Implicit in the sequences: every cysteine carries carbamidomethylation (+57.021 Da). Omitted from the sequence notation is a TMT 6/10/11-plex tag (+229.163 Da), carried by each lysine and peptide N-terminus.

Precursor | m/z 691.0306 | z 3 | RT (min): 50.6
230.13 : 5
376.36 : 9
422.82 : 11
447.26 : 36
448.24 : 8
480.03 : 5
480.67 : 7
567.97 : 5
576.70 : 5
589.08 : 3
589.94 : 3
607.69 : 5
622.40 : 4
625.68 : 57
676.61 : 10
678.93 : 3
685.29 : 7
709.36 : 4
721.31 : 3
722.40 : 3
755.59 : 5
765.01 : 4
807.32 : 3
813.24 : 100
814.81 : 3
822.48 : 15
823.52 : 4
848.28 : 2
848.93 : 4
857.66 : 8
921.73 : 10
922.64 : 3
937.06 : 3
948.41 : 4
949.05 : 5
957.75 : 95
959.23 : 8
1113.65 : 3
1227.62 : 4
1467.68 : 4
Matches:
#1 GTAYVVYEDIFDAK with a sodium ion in place of a proton (+21.982 Da) (unlocalised), probability 0.40
Neutral mass: 2070.070 Da
Interpreted peaks: y1 (376.36), y2 (447.26), y2+i (448.24), b4 (622.40), b9^2 (625.68), prec-H2O^3 (685.29), y4 (709.36), b5 (721.31), b11^2 (755.59), b12^2 (813.24), y5 (822.48), y5+i (823.52), b13^2 (848.28), y6 (959.23)

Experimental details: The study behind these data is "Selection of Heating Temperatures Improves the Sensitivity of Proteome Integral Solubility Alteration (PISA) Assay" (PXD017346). The sample analysed here came from Homo sapiens. Sample details: material: cell line lysate. Protease: trypsin. Precursors were fragmented using CID; instrument: Orbitrap Fusion. Low-resolution MS/MS; allow 0.5 m/z on fragment masses.